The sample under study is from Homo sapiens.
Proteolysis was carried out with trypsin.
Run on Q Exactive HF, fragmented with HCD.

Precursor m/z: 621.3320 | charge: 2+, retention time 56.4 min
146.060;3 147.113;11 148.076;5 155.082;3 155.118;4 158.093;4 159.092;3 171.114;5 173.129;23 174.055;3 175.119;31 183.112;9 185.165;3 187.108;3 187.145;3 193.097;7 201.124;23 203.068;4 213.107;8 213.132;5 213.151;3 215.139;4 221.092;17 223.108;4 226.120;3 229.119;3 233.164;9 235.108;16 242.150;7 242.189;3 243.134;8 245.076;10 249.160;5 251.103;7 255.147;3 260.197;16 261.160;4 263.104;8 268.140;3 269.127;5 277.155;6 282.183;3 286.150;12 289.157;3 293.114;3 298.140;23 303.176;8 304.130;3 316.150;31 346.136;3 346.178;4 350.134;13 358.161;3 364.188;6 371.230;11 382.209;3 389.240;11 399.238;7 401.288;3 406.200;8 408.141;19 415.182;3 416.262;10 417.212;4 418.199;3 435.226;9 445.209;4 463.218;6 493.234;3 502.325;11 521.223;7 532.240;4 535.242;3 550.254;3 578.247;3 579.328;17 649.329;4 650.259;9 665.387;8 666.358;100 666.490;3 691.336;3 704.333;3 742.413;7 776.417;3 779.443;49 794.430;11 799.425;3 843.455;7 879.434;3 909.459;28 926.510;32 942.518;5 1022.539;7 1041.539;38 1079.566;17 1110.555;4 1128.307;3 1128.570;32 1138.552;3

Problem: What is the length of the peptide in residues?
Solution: It has 10 residues.

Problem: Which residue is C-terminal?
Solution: R (arginine).

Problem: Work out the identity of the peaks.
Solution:
y1: 175.119
y2: 303.176
y3: 416.262
y4: 579.328
y5: 666.358
y6: 779.443
y7: 926.510
y8: 1041.539
y9: 1128.570
b2: 201.124
b3: 316.150
b4: 463.218
y1-NH3: 158.093
y2-NH3: 286.150
y3-NH3: 399.238
y5-NH3: 649.329
y9-H2O: 1110.555
b2-H2O: 183.112
b3-H2O: 298.140
b4-H2O: 445.209
a2: 173.129
a4: 435.226
internal SD: 203.068
internal SY-CO: 223.108
internal FI-CO: 233.164
internal DF-CO: 235.108
internal LQ: 242.150
internal YL-CO: 249.160
internal SY: 251.103
internal FI: 261.160
internal DF: 263.104
internal YL: 277.155
internal ISY-H2O: 346.178
internal SDF: 350.134
internal ISY: 364.188

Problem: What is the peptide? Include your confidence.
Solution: LSDFISYLQR
Probability: 99%

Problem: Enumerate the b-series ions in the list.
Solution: b2, b3 and b4.

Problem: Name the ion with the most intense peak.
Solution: m/z 666.358 corresponds to y5, i.e. the last 5 residues (SYLQR), charge 1+.

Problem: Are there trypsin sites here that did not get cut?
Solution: Count: 0.

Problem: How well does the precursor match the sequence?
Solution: +3.4 ppm, based on a calculated m/z of 621.3299.